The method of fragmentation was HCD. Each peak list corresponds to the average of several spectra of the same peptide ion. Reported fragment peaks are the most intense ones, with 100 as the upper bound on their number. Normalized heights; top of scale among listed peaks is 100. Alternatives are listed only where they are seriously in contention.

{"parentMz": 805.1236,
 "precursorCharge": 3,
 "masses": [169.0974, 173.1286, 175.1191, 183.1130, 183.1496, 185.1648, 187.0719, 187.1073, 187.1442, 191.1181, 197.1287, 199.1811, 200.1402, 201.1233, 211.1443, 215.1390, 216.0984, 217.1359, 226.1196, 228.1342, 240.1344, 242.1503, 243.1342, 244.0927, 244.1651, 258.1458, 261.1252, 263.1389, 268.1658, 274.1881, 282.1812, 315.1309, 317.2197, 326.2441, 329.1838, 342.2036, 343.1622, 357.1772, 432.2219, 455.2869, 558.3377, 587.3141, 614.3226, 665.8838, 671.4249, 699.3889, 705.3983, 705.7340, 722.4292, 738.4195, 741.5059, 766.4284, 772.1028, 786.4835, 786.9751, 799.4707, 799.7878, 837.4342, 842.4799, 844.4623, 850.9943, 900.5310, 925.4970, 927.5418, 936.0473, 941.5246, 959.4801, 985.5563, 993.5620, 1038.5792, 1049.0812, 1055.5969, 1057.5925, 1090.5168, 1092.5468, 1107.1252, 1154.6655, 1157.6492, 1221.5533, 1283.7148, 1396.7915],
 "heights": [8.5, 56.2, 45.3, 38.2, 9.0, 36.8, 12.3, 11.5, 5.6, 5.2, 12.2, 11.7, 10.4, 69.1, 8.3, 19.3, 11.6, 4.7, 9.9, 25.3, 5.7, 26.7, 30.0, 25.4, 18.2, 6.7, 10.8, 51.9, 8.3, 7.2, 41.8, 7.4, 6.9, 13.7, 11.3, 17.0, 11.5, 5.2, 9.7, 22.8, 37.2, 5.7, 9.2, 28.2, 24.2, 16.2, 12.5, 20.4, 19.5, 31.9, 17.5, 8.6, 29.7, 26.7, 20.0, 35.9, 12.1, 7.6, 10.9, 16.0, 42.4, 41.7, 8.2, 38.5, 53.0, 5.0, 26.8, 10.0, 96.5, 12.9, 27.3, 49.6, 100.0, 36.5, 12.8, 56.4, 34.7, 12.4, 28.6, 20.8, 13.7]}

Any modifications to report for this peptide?
Modifications to report: none.

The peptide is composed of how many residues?
The peptide is 22 residues long.

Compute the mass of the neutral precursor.
The neutral mass is 2412.349 Da, from (m/z − 1.00728) × 3.

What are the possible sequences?
VTVQDAVEKIGNRFDLVLVAAR
Chance of being right: 99%

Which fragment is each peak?
- a2, 173.13
- y1, 175.12
- b2-H2O, 183.11
- int DA, 187.07
- int VQ-CO, 200.14
- b2, 201.12
- int QD-CO, 216.10
- int VQ, 228.13
- int EK-H2O, 240.13
- int VAA, 242.15
- int QD, 244.09
- int EK, 258.15
- b3-H2O, 282.18
- int QDA, 315.13
- int LVL, 326.24
- int TVQ, 329.18
- int VQD, 343.16
- y12++, 665.88
- y19+++, 705.40
- y19+++ isotope, 705.73
- y13++, 722.43
- y20+++, 738.42
- y7, 741.51
- y21+++, 772.10
- y15-NH3++, 842.48
- y15++, 850.99
- y16++, 900.53
- y17-NH3++, 927.54
- y17++, 936.05
- y18++, 993.56
- b19++, 1049.08
- y19++, 1057.59
- y20++, 1107.13
- y21++, 1157.65